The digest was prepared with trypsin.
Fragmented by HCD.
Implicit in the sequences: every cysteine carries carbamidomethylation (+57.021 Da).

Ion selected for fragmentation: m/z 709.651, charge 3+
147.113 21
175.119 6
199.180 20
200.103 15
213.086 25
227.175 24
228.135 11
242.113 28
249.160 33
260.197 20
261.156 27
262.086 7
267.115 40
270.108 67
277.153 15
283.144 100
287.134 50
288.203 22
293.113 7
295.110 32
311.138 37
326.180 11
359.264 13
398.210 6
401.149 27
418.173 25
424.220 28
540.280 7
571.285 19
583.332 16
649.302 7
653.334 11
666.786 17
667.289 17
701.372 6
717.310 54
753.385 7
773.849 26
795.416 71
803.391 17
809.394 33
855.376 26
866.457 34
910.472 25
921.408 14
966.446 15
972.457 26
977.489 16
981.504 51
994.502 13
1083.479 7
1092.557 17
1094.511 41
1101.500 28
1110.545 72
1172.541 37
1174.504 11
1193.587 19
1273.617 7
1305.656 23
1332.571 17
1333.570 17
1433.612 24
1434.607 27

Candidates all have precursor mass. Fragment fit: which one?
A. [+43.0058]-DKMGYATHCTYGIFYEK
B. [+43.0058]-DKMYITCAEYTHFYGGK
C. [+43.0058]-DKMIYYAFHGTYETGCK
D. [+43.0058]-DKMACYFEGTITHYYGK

B, which is [+43.0058]-DKMYITCAEYTHFYGGK.

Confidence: almost certain
Peak assignments: [(147.113, "y1"), (261.156, "y3"), (270.108, "b2-NH3"), (287.134, "b2"), (401.149, "b3-NH3"), (418.173, "b3"), (424.220, "y4"), (571.285, "y5"), (666.786, "y11^2"), (667.289, "y11^2+i"), (717.310, "y12^2"), (773.849, "y13^2"), (809.394, "y7"), (855.376, "y14^2"), (972.457, "y8"), (1083.479, "y9-H2O"), (1101.500, "y9"), (1172.541, "y10"), (1332.571, "y11"), (1333.570, "y11+i"), (1433.612, "y12"), (1434.607, "y12+i")]